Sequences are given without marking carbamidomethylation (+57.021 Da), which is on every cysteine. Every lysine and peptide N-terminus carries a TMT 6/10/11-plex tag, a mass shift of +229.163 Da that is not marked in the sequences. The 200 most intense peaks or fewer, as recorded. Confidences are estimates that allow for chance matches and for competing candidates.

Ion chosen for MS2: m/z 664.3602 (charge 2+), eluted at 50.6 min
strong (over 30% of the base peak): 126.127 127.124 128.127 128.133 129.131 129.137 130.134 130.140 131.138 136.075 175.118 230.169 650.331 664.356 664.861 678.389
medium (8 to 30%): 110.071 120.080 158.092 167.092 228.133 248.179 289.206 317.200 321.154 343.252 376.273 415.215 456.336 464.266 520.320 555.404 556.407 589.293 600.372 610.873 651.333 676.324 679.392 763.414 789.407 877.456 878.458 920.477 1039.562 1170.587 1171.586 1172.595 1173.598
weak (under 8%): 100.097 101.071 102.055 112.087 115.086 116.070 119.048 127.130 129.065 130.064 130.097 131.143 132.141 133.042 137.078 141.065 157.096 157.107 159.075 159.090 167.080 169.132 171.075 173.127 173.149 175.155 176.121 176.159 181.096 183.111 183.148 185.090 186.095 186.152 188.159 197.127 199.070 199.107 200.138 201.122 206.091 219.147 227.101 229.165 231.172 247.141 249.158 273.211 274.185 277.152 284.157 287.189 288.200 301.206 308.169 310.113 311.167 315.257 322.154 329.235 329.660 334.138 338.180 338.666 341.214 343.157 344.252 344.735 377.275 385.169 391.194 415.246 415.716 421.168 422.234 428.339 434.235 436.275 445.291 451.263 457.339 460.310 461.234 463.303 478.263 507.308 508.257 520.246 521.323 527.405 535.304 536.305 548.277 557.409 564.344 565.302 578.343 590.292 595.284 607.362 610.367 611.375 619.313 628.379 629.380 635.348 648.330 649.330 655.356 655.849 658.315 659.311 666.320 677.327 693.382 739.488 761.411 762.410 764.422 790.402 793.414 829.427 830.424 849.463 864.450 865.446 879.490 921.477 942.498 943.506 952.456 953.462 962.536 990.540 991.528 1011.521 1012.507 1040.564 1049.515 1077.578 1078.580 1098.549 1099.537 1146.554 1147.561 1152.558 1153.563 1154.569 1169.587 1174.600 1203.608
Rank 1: SFADINLYR
Conf.: confident, 99%
Also possible: none in contention
Molecular formula: C58[13C]4H95N14[15N]O17 | Share of listed intensity explained: 65% | Taxon: Mus musculus | Neutral mass: 1326.706 Da | Order taken from the database: none
Ion assignments: 112.087 R-NH3 immonium; 120.080 F immonium; 126.127 reporter; 127.124 reporter; 127.130 reporter; 128.127 reporter; 128.133 reporter; 129.131 reporter; 129.137 reporter; 130.134 reporter; 130.140 reporter; 131.138 reporter; 131.143 reporter; 132.141 reporter iso1; 136.075 Y immonium; 137.078 Y immonium iso1; 157.107 y1-H2O; 158.092 y1-NH3; 175.118 y1; 176.121 y1 iso1; 230.169 tag ion; 231.172 tag ion iso1; 289.206 a1; 317.200 b1; 321.154 y2-NH3; 322.154 y2-NH3 iso1; 334.138 internal-FAD; 338.180 y2; 341.214 internal-INL; 343.157 internal-DIN; 391.194 internal-NLY; 434.235 y3-NH3; 436.275 a2; 451.263 y3; 464.266 b2; 507.308 a3; 535.304 b3; 536.305 b3 iso1; 548.277 y4-NH3; 565.302 y4; 650.331 b4; 651.333 b4 iso1; 655.356 precursor-H2O++; 655.849 precursor-NH3++; 664.356 precursor++; 664.861 precursor++ iso1; 678.389 y5; 679.392 y5 iso1; 763.414 b5; 764.422 b5 iso1; 793.414 y6; 849.463 a6; 864.450 y7; 865.446 y7 iso1; 877.456 b6; 878.458 b6 iso1; 990.540 b7; 1011.521 y8

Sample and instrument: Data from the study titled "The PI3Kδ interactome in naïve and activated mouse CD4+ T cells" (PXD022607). The sample was obtained from Mus musculus. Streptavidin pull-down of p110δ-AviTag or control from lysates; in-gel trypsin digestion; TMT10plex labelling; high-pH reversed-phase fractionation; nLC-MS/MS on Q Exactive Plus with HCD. The sample: material: CD4+ T cell blasts; extract: streptavidin affinity purification; mixed: p110δ-AviTag vs control pull-down, unstimulated vs TCR-stimulated. For digestion, trypsin was used. The spectra come from Q Exactive Plus, and fragmentation was by HCD.